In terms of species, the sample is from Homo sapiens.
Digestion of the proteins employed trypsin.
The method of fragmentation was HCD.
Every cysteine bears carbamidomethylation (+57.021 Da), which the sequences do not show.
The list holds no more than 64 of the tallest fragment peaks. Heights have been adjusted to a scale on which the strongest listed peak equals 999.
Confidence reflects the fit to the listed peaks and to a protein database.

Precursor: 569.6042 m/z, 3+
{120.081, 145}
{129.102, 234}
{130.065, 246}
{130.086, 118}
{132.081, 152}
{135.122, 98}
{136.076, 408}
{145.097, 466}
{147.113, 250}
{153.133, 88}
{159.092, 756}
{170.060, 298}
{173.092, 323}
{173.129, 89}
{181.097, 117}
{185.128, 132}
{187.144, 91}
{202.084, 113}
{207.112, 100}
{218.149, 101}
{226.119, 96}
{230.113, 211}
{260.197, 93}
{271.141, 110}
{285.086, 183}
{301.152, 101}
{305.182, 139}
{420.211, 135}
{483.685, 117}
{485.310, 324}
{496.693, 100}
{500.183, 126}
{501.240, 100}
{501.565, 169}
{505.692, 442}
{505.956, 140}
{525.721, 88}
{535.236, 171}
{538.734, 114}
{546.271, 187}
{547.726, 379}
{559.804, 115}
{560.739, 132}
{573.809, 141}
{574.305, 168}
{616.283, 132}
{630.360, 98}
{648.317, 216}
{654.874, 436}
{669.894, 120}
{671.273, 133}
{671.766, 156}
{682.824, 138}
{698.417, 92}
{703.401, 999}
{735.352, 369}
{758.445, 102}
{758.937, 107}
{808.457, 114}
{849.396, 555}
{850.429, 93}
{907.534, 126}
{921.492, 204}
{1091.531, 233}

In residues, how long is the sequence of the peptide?
15 residues.

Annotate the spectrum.
| m/z | ion |
|---|---|
| 129.102 | y1-H2O+ |
| 130.086 | y1-NH3+ |
| 147.113 | y1+ |
| 159.092 | W immonium |
| 218.149 | y2+ |
| 305.182 | y3+ |
| 420.211 | y4+ |
| 535.236 | y5+ |
| 546.271 | y9++ |
| 648.317 | y6+ |
| 735.352 | y7+ |
| 849.396 | y8+ |
| 1091.531 | y9+ |

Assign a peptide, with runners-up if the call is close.
WDGSAVK[+114.0429]NSLDDSAK
Certainty: 99%
Alternative assignments: none close